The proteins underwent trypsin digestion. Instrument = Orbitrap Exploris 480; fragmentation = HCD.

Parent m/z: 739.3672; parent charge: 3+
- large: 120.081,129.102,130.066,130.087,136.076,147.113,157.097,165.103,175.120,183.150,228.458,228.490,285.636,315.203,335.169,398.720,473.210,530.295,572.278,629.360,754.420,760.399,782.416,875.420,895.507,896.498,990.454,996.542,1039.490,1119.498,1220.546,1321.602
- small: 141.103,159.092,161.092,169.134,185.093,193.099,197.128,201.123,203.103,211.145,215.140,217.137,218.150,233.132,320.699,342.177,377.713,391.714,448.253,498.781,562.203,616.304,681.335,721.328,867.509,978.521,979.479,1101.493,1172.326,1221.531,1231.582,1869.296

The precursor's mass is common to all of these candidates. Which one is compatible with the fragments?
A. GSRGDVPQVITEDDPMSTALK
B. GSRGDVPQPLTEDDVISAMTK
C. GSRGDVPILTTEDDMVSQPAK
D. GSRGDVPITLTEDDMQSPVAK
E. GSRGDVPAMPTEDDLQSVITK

Choice C, GSRGDVPILTTEDDMVSQPAK.

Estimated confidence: 0.99
Fragment ions: 129.102 = y1-H2O+; 130.087 = y1-NH3+; 147.113 = y1+; 169.134 = int VP-CO; 183.150 = int PI-CO; 185.093 = int TT-H2O; 197.128 = int VP; 201.123 = y2-NH3+; 203.103 = int TT; 211.145 = int PI; 215.140 = int LT; 218.150 = y2+; 315.203 = y3+; 335.169 = b7++; 391.714 = b8++; 448.253 = b9++; 473.210 = b5+; 498.781 = b10++; 530.295 = y5+; 572.278 = b6+; 629.360 = y6+; 754.420 = a8+; 760.399 = y7+; 782.416 = b8+; 867.509 = a9+; 875.420 = y8+; 895.507 = b9+; 990.454 = y9+; 996.542 = b10+; 1101.493 = y10-H2O+; 1119.498 = y10+; 1220.546 = y11+; 1321.602 = y12+